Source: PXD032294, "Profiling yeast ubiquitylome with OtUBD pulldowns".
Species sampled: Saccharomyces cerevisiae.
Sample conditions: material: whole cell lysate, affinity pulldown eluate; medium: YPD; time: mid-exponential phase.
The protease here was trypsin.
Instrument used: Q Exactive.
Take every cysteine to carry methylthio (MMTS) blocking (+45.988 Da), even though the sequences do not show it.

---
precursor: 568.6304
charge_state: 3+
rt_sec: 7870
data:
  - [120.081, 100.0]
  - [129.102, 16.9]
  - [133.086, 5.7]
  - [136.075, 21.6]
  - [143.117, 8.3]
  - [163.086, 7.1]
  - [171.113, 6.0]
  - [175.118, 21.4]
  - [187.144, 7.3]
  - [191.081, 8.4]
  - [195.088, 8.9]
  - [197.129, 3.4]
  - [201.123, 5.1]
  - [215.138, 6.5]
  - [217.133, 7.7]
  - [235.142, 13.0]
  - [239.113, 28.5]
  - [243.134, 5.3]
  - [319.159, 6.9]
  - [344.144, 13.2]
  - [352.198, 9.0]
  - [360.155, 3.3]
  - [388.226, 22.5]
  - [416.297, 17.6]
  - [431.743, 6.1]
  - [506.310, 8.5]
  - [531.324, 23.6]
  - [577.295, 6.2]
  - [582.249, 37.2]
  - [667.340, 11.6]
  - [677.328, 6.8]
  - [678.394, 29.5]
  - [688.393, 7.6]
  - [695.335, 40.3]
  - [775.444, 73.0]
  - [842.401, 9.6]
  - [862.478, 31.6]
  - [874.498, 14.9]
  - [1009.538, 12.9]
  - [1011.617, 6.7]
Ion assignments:
175.118  y1+ +R
416.297  y3+ +LK
531.324  y4+ +D
678.394  y5+ +F
775.444  y6+ +P
388.226  y6++
862.478  y7+ +S
431.743  y7++
1009.538  y8+ +F
239.113  b2+ +TH
352.198  b3+ +L
582.249  b5+ +DD
695.335  b6+ +I
842.401  b7+ +F
677.328  b6-H2O+
667.340  a6+
344.144  internal LDD
360.155  internal PFD
120.081  immonium F
Proposed peptides:
  THLDDIFSPFDLKR (confident)
Error: +0.9 ppm | Cleavages seen: 10 of 13 | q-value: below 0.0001 | Source protein: RNA cytidine acetyltransferase (KRE33, P53914) | Position in protein: 828-841 | Precursor neutral mass: 1702.869 Da | Order not fixed by the main ion series: T1-H2, L12-K13